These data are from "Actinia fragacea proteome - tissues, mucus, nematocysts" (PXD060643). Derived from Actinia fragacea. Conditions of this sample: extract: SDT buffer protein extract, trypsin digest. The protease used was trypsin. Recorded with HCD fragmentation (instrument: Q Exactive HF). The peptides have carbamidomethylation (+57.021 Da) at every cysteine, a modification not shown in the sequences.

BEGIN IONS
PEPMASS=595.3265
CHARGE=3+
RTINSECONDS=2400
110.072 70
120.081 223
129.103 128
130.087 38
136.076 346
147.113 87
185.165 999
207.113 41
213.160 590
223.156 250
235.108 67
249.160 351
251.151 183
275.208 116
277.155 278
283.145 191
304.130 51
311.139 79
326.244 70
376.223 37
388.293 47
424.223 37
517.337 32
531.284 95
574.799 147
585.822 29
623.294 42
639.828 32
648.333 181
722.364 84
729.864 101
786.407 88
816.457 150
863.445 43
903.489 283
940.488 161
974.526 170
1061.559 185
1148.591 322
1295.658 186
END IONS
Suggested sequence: IVLYFSSASGNQEIKK, very strong
Modified residues: none; Calculated monoisotopic mass: 1782.9516 Da; Bond coverage: 12 of 15; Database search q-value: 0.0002; Protein match: SH3 domain-binding glutamic acid-rich-like protein (LOC116303176, A0A6P8INB4); Residues whose order the peaks leave open: I1-V2, G10-Q12
Assignments: 120.08 imm F; 129.10 y1-H2O; 130.09 y1-NH3; 136.08 imm Y; 147.11 y1; 185.17 a2; 207.11 FS-CO internal; 213.16 b2; 235.11 FS internal; 249.16 LY-CO internal; 275.21 y2; 277.16 LY internal; 283.15 YF-CO internal; 311.14 YF internal; 326.24 b3; 376.22 VLY internal; 388.29 y3; 424.22 LYF internal; 517.34 y4; 531.28 y10^2; 574.80 y11^2; 648.33 y12^2; 729.86 y13^2; 786.41 y14^2; 816.46 y7; 903.49 y8; 974.53 y9; 1061.56 y10; 1148.59 y11; 1295.66 y12